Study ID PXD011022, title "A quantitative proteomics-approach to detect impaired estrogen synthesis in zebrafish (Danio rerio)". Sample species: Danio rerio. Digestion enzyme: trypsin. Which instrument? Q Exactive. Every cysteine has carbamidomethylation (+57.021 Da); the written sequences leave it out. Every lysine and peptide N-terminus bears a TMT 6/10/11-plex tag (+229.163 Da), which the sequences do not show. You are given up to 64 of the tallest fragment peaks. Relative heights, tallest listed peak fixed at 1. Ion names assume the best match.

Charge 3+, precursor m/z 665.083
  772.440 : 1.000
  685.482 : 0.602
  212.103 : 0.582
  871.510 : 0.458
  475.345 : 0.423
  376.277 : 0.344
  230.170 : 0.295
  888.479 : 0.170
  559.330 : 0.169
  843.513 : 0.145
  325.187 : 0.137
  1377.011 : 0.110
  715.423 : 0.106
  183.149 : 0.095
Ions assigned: y1 (376.277), y2 (475.345), y4 (685.482), b3 (559.330), b5 (715.423), b6 (772.440), b7 (871.510), a7 (843.513), internal PN (212.103), internal PNL (325.187), cleaved tag (230.170)
Putative IDs:
* ITDVGGVPNLIPLVK	99%
Modifications: only the fixed ones
Elemental formula: C87[13C]8H163N19[15N]2O24
Matched intensity: 92%
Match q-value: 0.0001
Order not shown by the fragments: I1-D3, V4-G5, P8-I11, P12-L13